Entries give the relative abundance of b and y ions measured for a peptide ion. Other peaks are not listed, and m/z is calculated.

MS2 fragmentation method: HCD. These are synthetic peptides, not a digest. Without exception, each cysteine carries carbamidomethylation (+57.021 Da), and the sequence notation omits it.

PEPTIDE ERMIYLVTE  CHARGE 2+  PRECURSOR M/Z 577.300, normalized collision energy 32
<peaks>
148.0604(390) [y(1)]
249.1081(919) [y(2)]
286.1510(30) [b(2)]
348.1765(40) [y(3)]
403.7151(30) [b(6)++]
417.1915(20) [b(3)]
503.7731(70) [b(8)++]
530.2755(120) [b(4)]
693.3389(400) [b(5)]
806.4229(999) [b(6)]
905.4913(779) [b(7)]
1006.5390(80) [b(8)]
</peaks>

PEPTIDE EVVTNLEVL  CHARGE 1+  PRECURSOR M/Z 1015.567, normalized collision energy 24
<peaks>
229.1183(20) [b(2)]
328.1867(50) [b(3)]
360.2129(20) [y(3)]
429.2344(60) [b(4)]
473.2970(20) [y(4)]
543.2773(130) [b(5)]
587.3399(50) [y(5)]
656.3614(699) [b(6)]
688.3876(140) [y(6)]
785.4039(999) [b(7)]
787.4560(60) [y(7)]
884.4724(749) [b(8)]
</peaks>

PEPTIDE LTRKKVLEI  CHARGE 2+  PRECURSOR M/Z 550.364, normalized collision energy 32
<peaks>
132.1019(100) [y(1)]
215.1390(140) [b(2)]
261.1445(140) [y(2)]
363.7529(130) [b(6)++]
420.2949(450) [b(7)++]
484.8162(999) [b(8)++]
493.8215(659) [y(8)++]
627.4301(200) [b(5)]
726.4985(300) [b(6)]
839.5825(430) [b(7)]
</peaks>

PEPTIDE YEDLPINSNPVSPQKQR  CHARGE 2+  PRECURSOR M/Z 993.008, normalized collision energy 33
<peaks>
175.1190(130) [y(1)]
293.1132(240) [b(2)]
303.1775(80) [y(2)]
408.1401(969) [b(3)]
431.2725(70) [y(3)]
521.2242(50) [b(4)]
570.8096(30) [y(10)++]
618.2770(90) [b(5)]
627.8311(90) [y(11)++]
656.3839(440) [y(5)]
684.3731(30) [y(12)++]
732.8995(370) [y(13)++]
743.4158(340) [y(6)]
789.4415(60) [y(14)++]
842.4843(40) [y(7)]
846.9550(50) [y(15)++]
939.5370(999) [y(8)]
1053.5800(240) [y(9)]
1140.6119(300) [y(10)]
1254.6549(370) [y(11)]
1367.7390(120) [y(12)]
1464.7917(669) [y(13)]
</peaks>

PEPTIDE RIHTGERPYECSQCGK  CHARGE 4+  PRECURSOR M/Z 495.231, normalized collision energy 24
<peaks>
204.1293(500) [b(3)++]
407.2514(999) [b(3)]
524.5574(500) [y(13)+++]
735.8087(999) [y(12)++]
786.3325(500) [y(13)++]
</peaks>

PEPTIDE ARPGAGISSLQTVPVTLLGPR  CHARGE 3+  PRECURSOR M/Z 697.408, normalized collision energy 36
<peaks>
175.1190(90) [y(1)]
228.1455(60) [b(2)]
312.1848(40) [b(7)++]
329.1932(50) [y(3)]
426.7687(40) [y(8)++]
442.2773(40) [y(4)]
455.7589(40) [b(10)++]
510.2783(40) [b(6)]
519.7881(30) [b(11)++]
623.3624(40) [b(7)]
656.4090(140) [y(6)]
710.3944(40) [b(8)]
755.4774(50) [y(7)]
797.4265(180) [b(9)]
852.5302(999) [y(8)]
883.5121(30) [y(18)++]
910.5105(130) [b(10)]
951.5986(60) [y(9)]
1038.5691(60) [b(11)]
1052.6462(80) [y(10)]
1180.7048(30) [y(11)]
</peaks>

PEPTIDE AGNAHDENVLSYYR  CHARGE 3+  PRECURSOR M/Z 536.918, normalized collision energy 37
<peaks>
129.0659(20) [b(2)]
175.1190(160) [y(1)]
243.1088(20) [b(3)]
338.1823(100) [y(2)]
405.1623(40) [b(8)++]
451.2048(70) [b(5)]
454.6965(10) [b(9)++]
501.2456(170) [y(3)]
566.2318(80) [b(6)]
588.2776(999) [y(4)]
695.2744(120) [b(7)]
701.3617(509) [y(5)]
800.4301(30) [y(6)]
809.3173(460) [b(8)]
908.3857(200) [b(9)]
1158.5426(20) [y(9)]
</peaks>

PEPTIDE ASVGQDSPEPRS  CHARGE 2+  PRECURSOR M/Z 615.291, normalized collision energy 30
<peaks>
106.0499(80) [y(1)]
159.0764(160) [b(2)]
315.1663(90) [b(4)]
359.2037(589) [y(3)]
443.2249(50) [b(5)]
458.2120(40) [y(8)++]
488.2463(50) [y(4)]
536.2569(190) [y(10)++]
579.7729(50) [y(11)++]
585.2991(579) [y(5)]
645.2839(50) [b(7)]
672.3311(569) [y(6)]
787.3581(679) [y(7)]
915.4166(220) [y(8)]
972.4381(999) [y(9)]
1071.5065(110) [y(10)]
</peaks>